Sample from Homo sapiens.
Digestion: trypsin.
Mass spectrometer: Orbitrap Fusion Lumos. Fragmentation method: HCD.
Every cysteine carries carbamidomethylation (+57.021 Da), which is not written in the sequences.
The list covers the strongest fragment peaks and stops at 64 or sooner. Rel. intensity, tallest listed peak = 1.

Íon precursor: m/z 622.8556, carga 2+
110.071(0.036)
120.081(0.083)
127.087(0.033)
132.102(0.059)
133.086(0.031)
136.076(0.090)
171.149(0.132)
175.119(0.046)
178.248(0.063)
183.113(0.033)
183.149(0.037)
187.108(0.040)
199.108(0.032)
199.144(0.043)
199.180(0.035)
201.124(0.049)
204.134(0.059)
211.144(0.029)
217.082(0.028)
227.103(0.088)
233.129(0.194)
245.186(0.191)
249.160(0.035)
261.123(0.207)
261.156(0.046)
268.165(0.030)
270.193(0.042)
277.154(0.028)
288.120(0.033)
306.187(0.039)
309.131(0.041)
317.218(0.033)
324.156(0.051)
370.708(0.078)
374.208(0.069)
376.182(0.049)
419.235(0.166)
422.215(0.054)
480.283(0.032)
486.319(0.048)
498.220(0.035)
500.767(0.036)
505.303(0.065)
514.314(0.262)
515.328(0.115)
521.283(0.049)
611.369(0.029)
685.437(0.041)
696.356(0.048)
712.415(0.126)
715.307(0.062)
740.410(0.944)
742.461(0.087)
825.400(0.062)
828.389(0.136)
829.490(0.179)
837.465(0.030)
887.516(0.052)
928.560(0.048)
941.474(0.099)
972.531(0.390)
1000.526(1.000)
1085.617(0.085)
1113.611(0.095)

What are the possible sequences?
RLPFPEPYIL 99%

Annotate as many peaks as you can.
{"b_8": 1000.526, "b_6": 740.410, "a_8": 972.531, "b_4": 514.314, "int(PY)": 261.123, "int(PY-CO)": 233.129, "y_2": 245.186, "b_7++": 419.235, "a_6": 712.415, "b_9": 1113.611, "immonium Y": 136.076, "int(PE)": 227.103, "a_9": 1085.617, "immonium F": 120.081, "b_6++": 370.708, "int(PYI)": 374.208, "y_4": 505.303, "y_1": 132.102, "int(PEP)": 324.156, "a_4": 486.319, "b_2": 270.193, "b_5++": 306.187, "int(LP-CO)": 183.149, "b_8++": 500.767, "int(YI-CO)": 249.160, "int(PE-CO)": 199.108, "b_7": 837.465, "int(LP)": 211.144, "b_5": 611.369, "int(YI)": 277.154}

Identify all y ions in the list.
y1, y2 and y4.

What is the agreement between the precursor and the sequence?
Error in ppm: +0.1 (calculated m/z 622.8555).